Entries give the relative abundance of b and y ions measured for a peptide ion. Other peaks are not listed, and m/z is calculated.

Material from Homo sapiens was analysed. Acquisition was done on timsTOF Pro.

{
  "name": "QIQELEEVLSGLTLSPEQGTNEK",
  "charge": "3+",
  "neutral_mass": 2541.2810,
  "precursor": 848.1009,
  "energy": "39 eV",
  "peak_mz": [242.150, 338.667, 370.208, 390.198, 451.714, 491.246, 495.230, 499.251, 548.267, 551.772, 602.296, 612.335, 676.326, 687.349, 741.378, 805.369, 870.420, 902.421, 969.489, 989.453, 1082.573, 1087.047, 1102.537, 1151.076, 1169.605, 1203.585, 1207.619, 1226.626, 1316.669, 1339.710, 1373.691, 1440.758, 1460.723],
  "i": [18, 23, 5, 31, 39, 5, 20, 41, 39, 17, 8, 32, 41, 4, 21, 27, 61, 100, 29, 57, 8, 35, 36, 17, 26, 45, 10, 16, 9, 8, 5, 10, 26],
  "annotation": ["b2", "y6^2+", "b3", "y3", "y8^2+", "y4", "y9^2+", "b4", "y5", "y10^2+", "y11^2+", "b5", "y6", "y13^2+", "b6", "y7", "b7", "y8", "b8", "y9", "b9", "y20^2+", "y10", "y21^2+", "b10", "y11", "y22^2+", "b11", "y12", "b12", "y13", "b13", "y14"]
}

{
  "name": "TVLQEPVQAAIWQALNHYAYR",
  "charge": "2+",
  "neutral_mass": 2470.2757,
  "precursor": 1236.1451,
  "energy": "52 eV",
  "peak_mz": [338.182, 409.219, 442.266, 571.309, 572.283, 668.361, 709.342, 767.430, 823.385, 895.488, 936.469, 966.525, 1007.506, 1037.563, 1135.564, 1150.647, 1321.644, 1464.785],
  "i": [33, 61, 47, 63, 44, 33, 100, 58, 56, 32, 22, 10, 24, 19, 32, 27, 25, 30],
  "annotation": ["y2", "y3", "b4", "b5", "y4", "b6", "y5", "b7", "y6", "b8", "y7", "b9", "y8", "b10", "y9", "b11", "y10", "b13"]
}

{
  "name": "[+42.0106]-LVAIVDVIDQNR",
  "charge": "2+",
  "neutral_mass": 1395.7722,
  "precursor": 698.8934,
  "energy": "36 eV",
  "peak_mz": [255.170, 326.207, 417.220, 439.292, 532.247, 538.360, 645.331, 653.387, 744.400, 752.455, 859.427, 958.495, 1071.579, 1142.616, 1241.685],
  "i": [33, 100, 27, 24, 18, 20, 42, 22, 72, 17, 40, 47, 22, 54, 6],
  "annotation": ["b2", "b3", "y3", "b4", "y4", "b5", "y5", "b6", "y6", "b7", "y7", "y8", "y9", "y10", "y11"]
}

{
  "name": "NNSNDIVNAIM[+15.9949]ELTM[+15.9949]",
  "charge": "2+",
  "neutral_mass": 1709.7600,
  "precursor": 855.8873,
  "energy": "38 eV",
  "peak_mz": [267.101, 316.125, 380.185, 430.168, 509.228, 545.195, 656.263, 658.279, 757.348, 769.347, 840.384, 871.390, 942.428, 954.427, 1053.495, 1055.512, 1202.547, 1331.590, 1545.721],
  "i": [100, 29, 47, 37, 65, 54, 63, 54, 34, 49, 6, 30, 28, 22, 18, 30, 8, 36, 33],
  "annotation": ["y2", "b3", "y3", "b4", "y4", "b5", "y5", "b6", "b7", "y6", "y7", "b8", "b9", "y8", "y9", "b10", "b11", "b12", "b14"]
}

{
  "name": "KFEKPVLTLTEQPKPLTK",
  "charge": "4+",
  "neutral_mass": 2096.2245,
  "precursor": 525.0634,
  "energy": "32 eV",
  "peak_mz": [248.160, 276.171, 361.245, 405.213, 458.297, 472.284, 521.301, 533.308, 586.392, 628.366, 630.361, 683.445, 729.429, 782.969, 811.504, 842.513, 940.546, 943.561, 1041.594, 1154.678, 1255.726],
  "i": [67, 25, 47, 38, 100, 39, 37, 55, 28, 44, 28, 66, 25, 40, 12, 15, 15, 51, 36, 14, 22],
  "annotation": ["y2", "b2", "y3", "b3", "y4", "b8^2+", "y9^2+", "b4", "y5", "y11^2+", "b5", "y6", "b6", "y14^2+", "y7", "b7", "y8", "b8", "y9", "y10", "y11"]
}

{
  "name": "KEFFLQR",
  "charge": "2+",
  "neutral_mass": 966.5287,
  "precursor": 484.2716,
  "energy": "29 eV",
  "peak_mz": [258.145, 303.178, 405.213, 416.262, 552.282, 563.330, 710.398, 839.441],
  "i": [22, 27, 7, 22, 5, 70, 100, 73],
  "annotation": ["b2", "y2", "b3", "y3", "b4", "y4", "y5", "y6"]
}